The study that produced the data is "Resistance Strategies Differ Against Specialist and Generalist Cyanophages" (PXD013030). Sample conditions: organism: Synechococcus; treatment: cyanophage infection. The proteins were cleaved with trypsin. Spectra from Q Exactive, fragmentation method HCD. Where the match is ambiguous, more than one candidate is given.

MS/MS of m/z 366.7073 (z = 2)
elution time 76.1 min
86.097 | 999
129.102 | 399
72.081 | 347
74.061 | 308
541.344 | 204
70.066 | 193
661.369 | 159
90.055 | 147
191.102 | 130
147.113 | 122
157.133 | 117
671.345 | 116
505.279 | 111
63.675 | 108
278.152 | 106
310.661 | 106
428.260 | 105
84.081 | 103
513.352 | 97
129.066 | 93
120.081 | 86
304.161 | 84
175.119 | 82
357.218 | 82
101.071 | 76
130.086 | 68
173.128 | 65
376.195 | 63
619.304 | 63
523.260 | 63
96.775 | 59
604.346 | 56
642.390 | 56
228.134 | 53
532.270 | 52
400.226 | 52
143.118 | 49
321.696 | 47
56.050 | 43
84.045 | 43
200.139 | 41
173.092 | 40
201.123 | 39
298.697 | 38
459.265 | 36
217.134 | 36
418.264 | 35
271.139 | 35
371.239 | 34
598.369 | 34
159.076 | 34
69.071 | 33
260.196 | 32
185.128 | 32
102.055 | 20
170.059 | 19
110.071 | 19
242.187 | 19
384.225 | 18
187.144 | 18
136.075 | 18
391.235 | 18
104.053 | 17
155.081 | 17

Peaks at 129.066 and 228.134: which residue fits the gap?
The gap amounts to 99.068; the matching residue is valine (V) at residue mass 99.068.

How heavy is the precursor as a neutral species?
731.400 Da, i.e. (m/z − 1.00728) × 2.

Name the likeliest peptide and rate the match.
AGVNLMK
Confidence: high

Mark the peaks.
imm(L/I) = 86.097, y1-H2O = 129.102, imm(V) = 72.081, y6 = 661.369, y1 = 147.113, y4 = 505.279, y2 = 278.152, imm(K-NH3) = 84.081, b2 = 129.066, a2 = 101.071, y1-NH3 = 130.086, y5 = 604.346, b3 = 228.134, a3 = 200.139, int. GVN = 271.139, int. GVNL = 384.225, y3 = 391.235, imm(M) = 104.053

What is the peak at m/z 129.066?
m/z 129.066: b2, the first 2 residues (AG), charge 1+.

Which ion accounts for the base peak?
The ion at m/z 86.097 is imm(L/I), corresponding to the immonium ion of leucine or isoleucine.

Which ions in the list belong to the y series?
y1, y2, y3, y4, y5 and y6.

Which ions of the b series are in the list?
b2 and b3.